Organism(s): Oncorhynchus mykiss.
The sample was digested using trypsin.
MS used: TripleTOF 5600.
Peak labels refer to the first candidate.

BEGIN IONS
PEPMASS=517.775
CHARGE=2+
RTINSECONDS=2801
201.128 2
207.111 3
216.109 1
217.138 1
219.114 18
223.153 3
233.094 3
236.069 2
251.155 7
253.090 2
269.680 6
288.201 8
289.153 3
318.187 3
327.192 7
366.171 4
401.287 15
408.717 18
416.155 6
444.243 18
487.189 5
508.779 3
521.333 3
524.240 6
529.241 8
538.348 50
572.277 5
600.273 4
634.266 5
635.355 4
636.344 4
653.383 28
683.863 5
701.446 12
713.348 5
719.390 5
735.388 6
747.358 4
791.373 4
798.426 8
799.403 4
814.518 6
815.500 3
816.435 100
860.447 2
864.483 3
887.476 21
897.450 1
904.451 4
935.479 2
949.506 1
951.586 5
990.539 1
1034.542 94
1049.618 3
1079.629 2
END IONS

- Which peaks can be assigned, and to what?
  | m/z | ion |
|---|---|
| 288.201 | y2 |
| 401.287 | y3 |
| 538.348 | y4 |
| 269.680 | y4++ |
| 653.383 | y5 |
| 327.192 | y5++ |
| 816.435 | y6 |
| 408.717 | y6++ |
| 887.476 | y7 |
| 444.243 | y7++ |
| 219.114 | b2 |
| 634.266 | b5 |
| 747.358 | b6 |
| 635.355 | y5-H2O |
| 636.344 | y5-NH3 |
| 318.187 | y5-H2O++ |
| 798.426 | y6-H2O |
| 799.403 | y6-NH3 |
| 508.779 | p-H2O++ |
| 1034.542 | p |
| 416.155 | int. YDH |
| 529.241 | int. YDHL |

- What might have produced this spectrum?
  * FAYDHLIR (99%)

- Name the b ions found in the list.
  b2, b5 and b6.

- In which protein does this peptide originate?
  VWFA domain-containing protein (LOC110501989, A0A8C7W8L1), residues 757 to 764 (other genes whose proteins hold it: 1).